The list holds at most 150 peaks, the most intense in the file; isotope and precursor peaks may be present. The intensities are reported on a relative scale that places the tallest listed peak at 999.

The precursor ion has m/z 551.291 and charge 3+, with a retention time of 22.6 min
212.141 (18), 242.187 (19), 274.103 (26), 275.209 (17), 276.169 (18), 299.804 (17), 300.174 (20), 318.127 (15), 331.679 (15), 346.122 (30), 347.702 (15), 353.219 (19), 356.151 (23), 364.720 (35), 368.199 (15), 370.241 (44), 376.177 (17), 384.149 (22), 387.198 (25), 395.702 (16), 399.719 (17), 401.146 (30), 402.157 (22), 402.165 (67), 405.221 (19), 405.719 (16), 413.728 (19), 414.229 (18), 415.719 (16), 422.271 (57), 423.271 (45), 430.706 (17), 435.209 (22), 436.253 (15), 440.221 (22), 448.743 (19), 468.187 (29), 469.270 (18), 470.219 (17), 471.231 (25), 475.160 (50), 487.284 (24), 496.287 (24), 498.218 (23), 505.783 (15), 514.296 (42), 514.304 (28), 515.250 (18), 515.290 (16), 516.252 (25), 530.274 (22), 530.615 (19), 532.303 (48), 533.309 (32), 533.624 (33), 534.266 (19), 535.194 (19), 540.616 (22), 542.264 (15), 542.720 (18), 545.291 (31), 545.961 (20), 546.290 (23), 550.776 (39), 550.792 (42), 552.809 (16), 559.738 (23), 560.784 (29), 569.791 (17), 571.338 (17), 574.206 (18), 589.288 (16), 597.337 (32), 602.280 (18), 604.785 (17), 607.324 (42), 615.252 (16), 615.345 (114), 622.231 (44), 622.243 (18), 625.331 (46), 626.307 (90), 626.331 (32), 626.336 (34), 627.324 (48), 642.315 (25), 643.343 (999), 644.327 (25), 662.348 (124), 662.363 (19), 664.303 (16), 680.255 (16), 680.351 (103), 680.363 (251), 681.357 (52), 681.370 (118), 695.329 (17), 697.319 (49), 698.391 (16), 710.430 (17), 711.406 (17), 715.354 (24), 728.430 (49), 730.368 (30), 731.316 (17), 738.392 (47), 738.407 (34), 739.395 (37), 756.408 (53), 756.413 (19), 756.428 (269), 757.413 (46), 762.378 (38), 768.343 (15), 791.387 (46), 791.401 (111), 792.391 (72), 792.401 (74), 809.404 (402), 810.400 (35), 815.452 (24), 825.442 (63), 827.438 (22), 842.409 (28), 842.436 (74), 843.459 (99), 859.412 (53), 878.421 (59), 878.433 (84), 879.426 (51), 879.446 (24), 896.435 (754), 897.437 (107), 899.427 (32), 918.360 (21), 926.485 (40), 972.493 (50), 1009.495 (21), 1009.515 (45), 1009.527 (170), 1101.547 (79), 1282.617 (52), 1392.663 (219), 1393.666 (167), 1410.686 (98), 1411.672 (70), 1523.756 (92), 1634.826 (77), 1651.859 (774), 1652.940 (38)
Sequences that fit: {"KIQSGEISEEEFKK": "99%"}
Theoretical neutral mass: 1650.8465 Da | Intensity explained: 67% | Bonds covered: 11 of 13 | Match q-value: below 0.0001 | Observed mass: 1650.851 Da
Marked peaks:
643.343,b6
1651.859,prec
896.435,y7
809.404,y6
756.428,b7
680.363,y5
1392.663,y12-H2O
1393.666,y12-H2O isotope
662.348,y5-H2O
681.370,y5 isotope
615.345,a6
897.437,y7 isotope
843.459,b8
1410.686,y12
1523.756,y13
626.307,b6-NH3
1101.547,b10
792.391,y6-NH3
402.165,int QSGE
825.442,b8-H2O
878.421,y7-H2O
422.271,y3
1282.617,y11
879.426,y7-H2O isotope
972.493,b9
728.430,a7
697.319,y12-NH3++
625.331,b6-H2O
791.387,y6-H2O
1009.515,y8
370.241,b3
514.296,b5
762.378,y13++
810.400,y6 isotope
738.407,b7-H2O
626.336,b6-H2O isotope
533.309,y4-H2O
626.331,b6-H2O isotope
545.291,prec-H2O+++
346.122,int SEE
560.784,y9-H2O++
274.103,int SGE
496.287,b5-H2O
353.219,b3-NH3
242.187,b2
276.169,int FK
569.791,y9++
275.209,y2
589.288,y10-H2O++
331.679,y5-H2O++
542.264,b10-H2O++

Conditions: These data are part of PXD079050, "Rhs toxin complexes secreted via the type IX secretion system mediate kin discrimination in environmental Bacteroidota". The sample derives from Chryseobacterium nematophagum. The sample: material: culture supernatant (secreted proteins); genotype: wild type; time: overnight culture; extract: TCA precipitation. The protease here was trypsin. Recorded on timsTOF HT.